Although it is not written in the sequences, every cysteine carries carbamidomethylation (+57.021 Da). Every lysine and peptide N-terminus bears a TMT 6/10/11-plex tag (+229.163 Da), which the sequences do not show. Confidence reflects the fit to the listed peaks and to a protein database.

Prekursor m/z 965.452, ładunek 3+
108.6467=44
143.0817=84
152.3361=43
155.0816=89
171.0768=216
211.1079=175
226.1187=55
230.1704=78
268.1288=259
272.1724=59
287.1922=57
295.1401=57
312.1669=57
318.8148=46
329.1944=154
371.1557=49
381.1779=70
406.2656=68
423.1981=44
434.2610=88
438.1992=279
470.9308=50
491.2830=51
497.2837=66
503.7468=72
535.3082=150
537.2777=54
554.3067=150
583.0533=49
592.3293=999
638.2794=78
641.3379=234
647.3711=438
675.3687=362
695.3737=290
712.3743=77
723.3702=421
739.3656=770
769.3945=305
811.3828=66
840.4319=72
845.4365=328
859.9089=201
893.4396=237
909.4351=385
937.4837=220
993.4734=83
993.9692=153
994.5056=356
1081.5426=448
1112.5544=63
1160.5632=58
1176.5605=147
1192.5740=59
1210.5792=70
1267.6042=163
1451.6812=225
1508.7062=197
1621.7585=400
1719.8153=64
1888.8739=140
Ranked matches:
* GFTGM(+15.99)P(+15.99)GPP(+15.99)GPP(+15.99)GPSGESGPAGASGPAGPR 0.60
* GFTGMP(+15.99)GP(+15.99)P(+15.99)GPP(+15.99)GPSGESGPAGASGPAGPR 0.10
Neutral mass: 2893.334 Da
Labelled peaks, taking the likeliest candidate: internal P(+15.99)G-CO at 143.0817; internal GP at 155.0816; internal P(+15.99)G at 171.0768; internal PP(+15.99) at 211.1079; internal GPA at 226.1187; tag ion at 230.1704; internal P(+15.99)GP at 268.1288; y2 at 272.1724; b1 at 287.1922; y3-NH3 at 312.1669; y3 at 329.1944; internal PSGE at 371.1557; internal P(+15.99)GPP(+15.99) at 381.1779; a2 at 406.2656; b2 at 434.2610; internal P(+15.99)GPP(+15.99)G at 438.1992; y5 at 497.2837; b3 at 535.3082; y6-NH3 at 537.2777; y6 at 554.3067; b4 at 592.3293; y7 at 641.3379; b5-CH4SO at 675.3687; y8 at 712.3743; b5 at 739.3656; y9 at 769.3945; y19²⁺ at 811.3828; y10 at 840.4319; b7-CH4SO at 845.4365; y20²⁺ at 859.9089; b7 at 909.4351; y11 at 937.4837; y23²⁺ at 993.4734; y23²⁺+i at 993.9692; y12 at 994.5056; y13 at 1081.5426; b10-CH4SO at 1112.5544; b10 at 1176.5605; y14-H2O at 1192.5740; y14 at 1210.5792; y15 at 1267.6042; y17 at 1451.6812; y18 at 1508.7062; y19 at 1621.7585; y22 at 1888.8739

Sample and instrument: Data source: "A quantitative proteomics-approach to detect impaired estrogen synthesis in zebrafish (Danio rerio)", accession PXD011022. The biological material was derived from Danio rerio. Tissue homogenized in urea/thiourea/CHAPS/TEAB; TCEP reduction, iodoacetamide alkylation, overnight trypsin digestion; TMT-6plex labelling and pooling; nanoLC gradient 5–95% acetonitrile, data-dependent acquisition on Q Exactive. Conditions of this sample: material: testis; time: 21 days exposure. Digestion enzyme: trypsin. MS used: Q Exactive.